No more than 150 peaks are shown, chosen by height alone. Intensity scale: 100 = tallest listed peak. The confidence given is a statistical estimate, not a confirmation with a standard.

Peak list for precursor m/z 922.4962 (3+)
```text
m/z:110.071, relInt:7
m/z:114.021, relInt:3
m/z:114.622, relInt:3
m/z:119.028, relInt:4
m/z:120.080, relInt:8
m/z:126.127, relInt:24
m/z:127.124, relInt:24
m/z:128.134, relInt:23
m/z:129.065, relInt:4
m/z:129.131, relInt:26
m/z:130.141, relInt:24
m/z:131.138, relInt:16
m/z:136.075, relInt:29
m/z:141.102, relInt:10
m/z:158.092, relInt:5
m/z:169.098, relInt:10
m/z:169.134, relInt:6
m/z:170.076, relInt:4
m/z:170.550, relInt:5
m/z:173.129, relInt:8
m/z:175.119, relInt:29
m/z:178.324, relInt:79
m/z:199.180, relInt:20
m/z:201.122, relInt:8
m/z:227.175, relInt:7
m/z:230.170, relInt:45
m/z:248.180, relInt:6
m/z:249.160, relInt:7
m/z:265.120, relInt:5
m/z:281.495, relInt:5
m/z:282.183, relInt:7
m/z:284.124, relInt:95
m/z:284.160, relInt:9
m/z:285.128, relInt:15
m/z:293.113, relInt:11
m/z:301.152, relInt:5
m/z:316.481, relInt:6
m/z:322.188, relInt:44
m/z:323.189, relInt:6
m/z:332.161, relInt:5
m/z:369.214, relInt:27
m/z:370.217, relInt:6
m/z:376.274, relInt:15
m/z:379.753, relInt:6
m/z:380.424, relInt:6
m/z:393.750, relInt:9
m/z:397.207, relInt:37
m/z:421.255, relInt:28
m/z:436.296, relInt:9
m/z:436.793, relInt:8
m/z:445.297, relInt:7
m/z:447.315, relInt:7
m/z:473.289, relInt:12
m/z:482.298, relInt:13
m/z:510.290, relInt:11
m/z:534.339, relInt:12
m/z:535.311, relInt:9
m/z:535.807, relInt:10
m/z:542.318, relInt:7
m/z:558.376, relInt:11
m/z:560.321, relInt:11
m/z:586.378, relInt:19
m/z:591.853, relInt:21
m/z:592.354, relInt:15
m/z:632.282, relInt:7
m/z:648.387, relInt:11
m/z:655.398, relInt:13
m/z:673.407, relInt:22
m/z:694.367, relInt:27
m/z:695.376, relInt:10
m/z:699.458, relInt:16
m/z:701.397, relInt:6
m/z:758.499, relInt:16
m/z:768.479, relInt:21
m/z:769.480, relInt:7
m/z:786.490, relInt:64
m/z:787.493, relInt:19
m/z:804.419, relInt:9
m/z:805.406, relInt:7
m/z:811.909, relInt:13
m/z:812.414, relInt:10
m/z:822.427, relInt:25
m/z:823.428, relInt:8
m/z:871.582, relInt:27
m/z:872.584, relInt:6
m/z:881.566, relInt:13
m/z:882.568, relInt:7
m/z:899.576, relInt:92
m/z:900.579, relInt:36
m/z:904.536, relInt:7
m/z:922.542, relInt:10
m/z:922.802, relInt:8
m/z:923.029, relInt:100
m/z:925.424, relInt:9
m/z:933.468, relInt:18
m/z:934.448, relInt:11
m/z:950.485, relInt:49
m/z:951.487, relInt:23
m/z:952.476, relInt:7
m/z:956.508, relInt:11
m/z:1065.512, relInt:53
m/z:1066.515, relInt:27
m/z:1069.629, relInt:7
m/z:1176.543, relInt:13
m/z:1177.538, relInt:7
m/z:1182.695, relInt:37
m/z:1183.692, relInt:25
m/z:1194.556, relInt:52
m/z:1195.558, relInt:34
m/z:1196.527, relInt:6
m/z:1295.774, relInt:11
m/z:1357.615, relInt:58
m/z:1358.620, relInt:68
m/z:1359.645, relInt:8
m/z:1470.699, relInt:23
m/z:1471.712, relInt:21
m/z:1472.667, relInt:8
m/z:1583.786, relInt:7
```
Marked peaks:
* 175.12 = y1
* 322.19 = y2
* 421.26 = y3
* 534.34 = y4
* 694.37 = y5
* 822.43 = y6
* 950.49 = y7
* 1065.51 = y8
* 1194.56 = y9
* 1357.62 = y10
* 1470.70 = y11
* 1583.79 = y12
* 227.18 = b2
* 699.46 = b4
* 786.49 = b5
* 393.75 = b5(2+)
* 899.58 = b6
* 1182.70 = b9
* 591.85 = b9(2+)
* 1295.77 = b10
* 648.39 = b10(2+)
* 158.09 = y1-NH3
* 805.41 = y6-NH3
* 1176.54 = y9-H2O
* 768.48 = b5-H2O
* 881.57 = b6-H2O
* 199.18 = a2
* 758.50 = a5
* 871.58 = a6
* 141.10 = int(PA-CO)
* 169.10 = int(PA)
* 173.13 = int(SL-CO)
* 201.12 = int(SL)
* 265.12 = int(YE-CO)
* 282.18 = int(LPA)
* 284.12 = int(PAD)
* 293.11 = int(YE)
* 369.21 = int(SLPA)
* 397.21 = int(LPAD)
* 445.30 = int(K[TMT6plex]S)
* 473.29 = int(DK[TMT6plex])
* 510.29 = int(PADIL)
* 558.38 = int(K[TMT6plex]SL)
* 560.32 = int(DK[TMT6plex]S)
* 586.38 = int(LDK[TMT6plex])
* 673.41 = int(LDK[TMT6plex]S)
* 120.08 = Imm-F
* 136.08 = Imm-Y
* 230.17 = intact tag
* 126.13 = tag reporter
* 127.12 = tag reporter
* 128.13 = tag reporter
* 129.13 = tag reporter
* 130.14 = tag reporter
* 131.14 = tag reporter
* 285.13 = int(PAD) iso1
* 323.19 = y2 iso1
* 370.22 = int(SLPA) iso1
* 592.35 = b9(2+) iso1
* 695.38 = y5 iso1
* 769.48 = b5-H2O iso1
* 787.49 = b5 iso1
* 823.43 = y6 iso1
* 872.58 = a6 iso1
* 882.57 = b6-H2O iso1
* 900.58 = b6 iso1
* 951.49 = y7 iso1
* 1066.52 = y8 iso1
* 1177.54 = y9-H2O iso1
* 1183.69 = b9 iso1
* 1195.56 = y9 iso1
* 1358.62 = y10 iso1
* 1471.71 = y11 iso1
Proposed peptide: ILDK[TMT6plex]SLPADILYEDQQC[Carbamidomethyl]LVFR, 99%
Calculated mass: 2764.4672 Da | Intensity explained: 76% | Protein: Adenosine 5'-monophosphoramidase HINT2 (HINT2, Q9BX68) | Residues: 59-79 | Protein's organism: Homo sapiens | Observed mass: 2764.467 Da | Order taken from the database: D3-K4, P7-D9

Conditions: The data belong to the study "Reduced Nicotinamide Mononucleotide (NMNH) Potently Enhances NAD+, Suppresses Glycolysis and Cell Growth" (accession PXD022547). The sample originates from Homo sapiens. Protease: trypsin. Instrument used: Orbitrap Fusion Lumos. Fragmentation used: HCD.